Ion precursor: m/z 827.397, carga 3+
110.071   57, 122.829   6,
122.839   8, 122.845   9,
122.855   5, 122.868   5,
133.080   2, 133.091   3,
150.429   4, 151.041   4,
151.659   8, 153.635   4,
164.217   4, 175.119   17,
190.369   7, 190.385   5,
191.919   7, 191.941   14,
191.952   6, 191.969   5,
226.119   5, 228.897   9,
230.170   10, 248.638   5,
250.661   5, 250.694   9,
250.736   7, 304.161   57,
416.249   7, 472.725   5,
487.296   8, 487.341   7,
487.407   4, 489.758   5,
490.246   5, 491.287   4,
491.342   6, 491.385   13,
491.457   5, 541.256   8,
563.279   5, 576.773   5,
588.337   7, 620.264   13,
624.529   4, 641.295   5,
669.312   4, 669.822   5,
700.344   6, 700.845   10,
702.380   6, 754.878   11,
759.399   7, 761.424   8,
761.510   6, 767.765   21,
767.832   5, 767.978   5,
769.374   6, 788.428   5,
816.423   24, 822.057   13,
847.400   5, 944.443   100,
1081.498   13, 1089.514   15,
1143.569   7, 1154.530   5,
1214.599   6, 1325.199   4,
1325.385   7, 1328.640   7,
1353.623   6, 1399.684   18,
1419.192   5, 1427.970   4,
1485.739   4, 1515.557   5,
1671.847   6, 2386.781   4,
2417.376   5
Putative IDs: {"[TMT6plex]-WATNGGPTEANAHPQVSNDER": "99%"}
Modifications: a TMT 6/10/11-plex tag on the N-terminus
Bond coverage: 14 of 20
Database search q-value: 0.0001
Protein: Glutamine--fructose-6-phosphate aminotransferase [isomerizing] (glmS, A0AAP8J3B0)
Annotated peaks: 944.44 (y8), 110.07 (imm(H)), 304.16 (y2), 816.42 (b6), 1399.68 (b12), 175.12 (y1), 620.26 (y5), 1081.50 (y9), 230.17 (tag ion), 541.26 (y9 2+), 1143.57 (b9), 416.25 (b1), 759.40 (b5), 588.34 (b3), 1328.64 (b11), 702.38 (b4), 1214.60 (b10), 226.12 (internal PQ), 847.40 (y7), 472.73 (y8 2+), 788.43 (a6), 576.77 (y10 2+), 669.31 (y12 2+)

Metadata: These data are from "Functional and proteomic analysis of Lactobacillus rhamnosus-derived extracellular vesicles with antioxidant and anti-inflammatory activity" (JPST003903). The specimen is from Lacticaseibacillus rhamnosus. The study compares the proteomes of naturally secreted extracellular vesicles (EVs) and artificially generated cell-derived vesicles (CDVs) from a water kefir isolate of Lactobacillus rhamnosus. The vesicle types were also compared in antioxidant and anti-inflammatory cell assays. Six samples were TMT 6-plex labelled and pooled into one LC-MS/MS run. Recorded for this sample: strain: BS-Pro-8 (KCTC 15876BP); material: bacterial vesicles (extracellular vesicles and cell-derived vesicles, pooled); method: TMT 6-plex, nano-LC C18, Orbitrap Exploris 480; tmt channels: extracellular vesicles and cell-derived vesicles. Enzyme: trypsin. Peptides were fragmented with HCD.